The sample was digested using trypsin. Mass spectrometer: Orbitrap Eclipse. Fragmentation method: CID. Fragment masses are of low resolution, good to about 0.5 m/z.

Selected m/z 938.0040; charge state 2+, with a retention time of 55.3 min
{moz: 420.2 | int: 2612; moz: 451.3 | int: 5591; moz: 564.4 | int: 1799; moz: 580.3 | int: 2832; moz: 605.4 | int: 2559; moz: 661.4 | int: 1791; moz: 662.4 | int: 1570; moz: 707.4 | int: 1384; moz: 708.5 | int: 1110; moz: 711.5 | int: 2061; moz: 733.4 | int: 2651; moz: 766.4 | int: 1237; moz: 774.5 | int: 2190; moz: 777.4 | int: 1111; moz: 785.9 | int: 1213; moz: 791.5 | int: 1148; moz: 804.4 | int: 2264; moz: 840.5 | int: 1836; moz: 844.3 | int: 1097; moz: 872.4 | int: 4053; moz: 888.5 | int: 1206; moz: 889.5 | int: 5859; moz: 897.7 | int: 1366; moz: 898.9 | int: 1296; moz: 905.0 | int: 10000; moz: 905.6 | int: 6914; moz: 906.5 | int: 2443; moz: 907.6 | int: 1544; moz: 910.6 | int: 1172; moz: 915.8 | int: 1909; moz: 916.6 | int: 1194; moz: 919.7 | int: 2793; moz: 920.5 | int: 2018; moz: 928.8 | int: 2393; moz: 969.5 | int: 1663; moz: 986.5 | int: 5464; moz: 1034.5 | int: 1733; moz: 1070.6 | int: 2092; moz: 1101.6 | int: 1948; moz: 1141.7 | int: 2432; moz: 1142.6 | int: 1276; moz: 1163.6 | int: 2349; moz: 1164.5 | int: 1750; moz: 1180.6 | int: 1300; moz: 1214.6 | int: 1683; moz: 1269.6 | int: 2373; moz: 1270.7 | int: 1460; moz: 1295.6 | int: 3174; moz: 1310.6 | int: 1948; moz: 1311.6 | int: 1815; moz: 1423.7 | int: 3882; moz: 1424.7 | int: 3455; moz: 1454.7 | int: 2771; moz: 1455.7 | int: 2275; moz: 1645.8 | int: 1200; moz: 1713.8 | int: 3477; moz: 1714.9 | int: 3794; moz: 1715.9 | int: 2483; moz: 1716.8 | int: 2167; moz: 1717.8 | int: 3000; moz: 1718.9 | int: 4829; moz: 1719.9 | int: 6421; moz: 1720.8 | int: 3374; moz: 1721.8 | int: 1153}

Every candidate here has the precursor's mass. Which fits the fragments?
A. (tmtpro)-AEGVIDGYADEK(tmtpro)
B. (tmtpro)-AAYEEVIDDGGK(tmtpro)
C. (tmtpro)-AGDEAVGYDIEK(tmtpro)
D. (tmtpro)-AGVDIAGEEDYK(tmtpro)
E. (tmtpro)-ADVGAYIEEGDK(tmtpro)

Answer: A
The b and y ion matches total 12 for A, 3 for B, 5 for C, 3 for D and 2 for E.

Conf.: 99%
Fragment assignments: y1 (451.3), y2 (580.3), b4 (661.4), y4 (766.4), b5 (774.5), b6 (889.5), prec-H2O++ (928.8), y6-NH3 (969.5), y6 (986.5), y7 (1101.6), b9 (1180.6), y8 (1214.6), b10 (1295.6)